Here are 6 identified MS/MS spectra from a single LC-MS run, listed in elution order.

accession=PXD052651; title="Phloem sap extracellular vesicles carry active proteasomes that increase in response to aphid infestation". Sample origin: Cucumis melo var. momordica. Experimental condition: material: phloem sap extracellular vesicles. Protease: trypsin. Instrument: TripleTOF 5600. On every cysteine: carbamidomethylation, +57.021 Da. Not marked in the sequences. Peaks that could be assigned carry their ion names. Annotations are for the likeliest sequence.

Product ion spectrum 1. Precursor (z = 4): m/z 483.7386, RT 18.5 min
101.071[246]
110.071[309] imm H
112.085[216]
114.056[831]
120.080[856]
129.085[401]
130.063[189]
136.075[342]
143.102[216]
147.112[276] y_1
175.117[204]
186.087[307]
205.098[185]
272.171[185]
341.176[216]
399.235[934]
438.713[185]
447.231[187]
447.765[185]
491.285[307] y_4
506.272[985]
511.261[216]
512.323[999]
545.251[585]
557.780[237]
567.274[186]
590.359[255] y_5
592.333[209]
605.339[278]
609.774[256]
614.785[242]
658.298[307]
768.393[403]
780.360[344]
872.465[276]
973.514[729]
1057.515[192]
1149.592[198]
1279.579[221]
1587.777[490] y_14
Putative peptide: VNMTCVNHETGVVESKK
Confidence: fairly confident
Alternatives: n/a
Calculated mass: 1930.9241 Da; Bonds covered: 4 of 16; Source protein: Ubiquitin-conjugating enzyme E2 variant 1C (E5676_scaffold352G004320, A0A5A7TPU5)

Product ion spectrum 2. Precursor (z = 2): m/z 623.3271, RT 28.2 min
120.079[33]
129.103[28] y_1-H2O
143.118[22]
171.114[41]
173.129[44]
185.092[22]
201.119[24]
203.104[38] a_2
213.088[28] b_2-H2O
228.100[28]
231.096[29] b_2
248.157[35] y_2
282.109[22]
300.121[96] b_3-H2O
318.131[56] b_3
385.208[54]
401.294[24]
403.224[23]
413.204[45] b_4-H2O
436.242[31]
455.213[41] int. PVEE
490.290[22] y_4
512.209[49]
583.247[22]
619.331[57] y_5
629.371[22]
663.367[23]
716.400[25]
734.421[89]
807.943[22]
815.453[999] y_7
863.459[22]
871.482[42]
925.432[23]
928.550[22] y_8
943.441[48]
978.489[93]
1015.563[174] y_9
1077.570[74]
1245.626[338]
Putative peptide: ETSLPVEEITK
Confidence: fairly confident
Alternatives: n/a
Calculated mass: 1244.6500 Da; Bonds covered: 6 of 10; Source protein: Pyrrolidone-carboxylate peptidase 1 (E5676_scaffold16G004570, A0A5A7U980)

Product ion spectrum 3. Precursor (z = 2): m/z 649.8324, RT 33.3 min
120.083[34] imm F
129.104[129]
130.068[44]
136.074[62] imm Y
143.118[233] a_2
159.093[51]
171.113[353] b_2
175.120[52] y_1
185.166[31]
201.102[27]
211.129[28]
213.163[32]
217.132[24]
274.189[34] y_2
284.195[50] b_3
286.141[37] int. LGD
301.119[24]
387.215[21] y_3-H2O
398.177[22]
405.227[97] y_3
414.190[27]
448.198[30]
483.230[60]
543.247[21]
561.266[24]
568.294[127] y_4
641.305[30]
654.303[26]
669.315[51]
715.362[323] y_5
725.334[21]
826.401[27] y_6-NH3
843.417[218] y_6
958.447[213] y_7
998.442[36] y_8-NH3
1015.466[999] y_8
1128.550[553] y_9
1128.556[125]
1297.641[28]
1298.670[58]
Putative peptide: AVLGDQFYMVR
Confidence: confident
Alternatives: n/a
Calculated mass: 1297.6489 Da; Bonds covered: 9 of 10; Source protein: soluble epoxide hydrolase (E5676_scaffold655G001190, A0A5A7TNE2)

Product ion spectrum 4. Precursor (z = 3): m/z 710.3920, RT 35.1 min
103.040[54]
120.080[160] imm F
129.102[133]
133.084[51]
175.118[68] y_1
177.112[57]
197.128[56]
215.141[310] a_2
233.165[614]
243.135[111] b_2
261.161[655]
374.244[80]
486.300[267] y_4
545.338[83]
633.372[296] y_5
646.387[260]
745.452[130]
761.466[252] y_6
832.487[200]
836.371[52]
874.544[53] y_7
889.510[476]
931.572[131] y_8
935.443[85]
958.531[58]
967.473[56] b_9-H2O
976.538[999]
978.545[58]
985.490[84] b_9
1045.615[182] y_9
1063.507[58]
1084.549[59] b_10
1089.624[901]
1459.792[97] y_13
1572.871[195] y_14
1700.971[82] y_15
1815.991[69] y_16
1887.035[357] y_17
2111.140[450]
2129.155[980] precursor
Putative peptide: EIADKLDEAVNGLKFPITR
Confidence: confident
Alternatives: n/a
Calculated mass: 2128.1528 Da; Bonds covered: 13 of 18; Source protein: Cyclic phosphodiesterase-like (E5676_scaffold255G008500, A0A5D3CNS3)

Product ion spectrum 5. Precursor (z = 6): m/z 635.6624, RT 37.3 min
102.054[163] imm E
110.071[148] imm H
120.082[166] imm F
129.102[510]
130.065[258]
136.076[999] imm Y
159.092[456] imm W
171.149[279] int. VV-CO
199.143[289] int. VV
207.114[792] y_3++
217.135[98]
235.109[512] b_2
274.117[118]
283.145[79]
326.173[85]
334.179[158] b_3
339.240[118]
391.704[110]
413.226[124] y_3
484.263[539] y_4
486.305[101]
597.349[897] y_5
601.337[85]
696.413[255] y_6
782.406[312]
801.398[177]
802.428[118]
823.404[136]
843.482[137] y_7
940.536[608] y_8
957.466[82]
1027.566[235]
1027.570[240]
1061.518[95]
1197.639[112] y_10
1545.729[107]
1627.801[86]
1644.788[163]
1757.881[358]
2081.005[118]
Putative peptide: AYVVVNDAGYHQLISHWLHTHAVQEPFVIATHR
Confidence: fairly confident
Alternatives: n/a
Calculated mass: 3807.9386 Da; Bonds covered: 9 of 32
Likely co-fragmented peptide: KPVSHHDPYPHSYVLISWEDPLKFYD, charge 5, m/z 634.71; its peaks: 782.41 y_6 | 801.40 b_7 | 1061.52 b_9 | 1545.73 b_13 | 1644.79 b_14 | 1757.88 b_15

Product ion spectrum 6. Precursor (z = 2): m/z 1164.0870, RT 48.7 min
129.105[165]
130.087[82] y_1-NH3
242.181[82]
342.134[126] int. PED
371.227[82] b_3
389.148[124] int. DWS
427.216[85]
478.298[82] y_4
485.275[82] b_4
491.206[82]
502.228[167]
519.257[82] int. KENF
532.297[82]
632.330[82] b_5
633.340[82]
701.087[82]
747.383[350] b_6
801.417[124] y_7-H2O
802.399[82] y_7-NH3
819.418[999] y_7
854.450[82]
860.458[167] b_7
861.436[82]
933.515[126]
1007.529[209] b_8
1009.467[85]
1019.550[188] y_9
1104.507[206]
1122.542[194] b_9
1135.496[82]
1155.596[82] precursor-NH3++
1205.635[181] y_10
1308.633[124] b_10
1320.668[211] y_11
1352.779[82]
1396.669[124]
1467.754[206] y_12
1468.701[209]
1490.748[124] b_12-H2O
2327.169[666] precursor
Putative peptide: IKENFDIFDWSIPEDLFAK
Confidence: confident
Alternatives: n/a
Calculated mass: 2326.1522 Da; Bonds covered: 10 of 18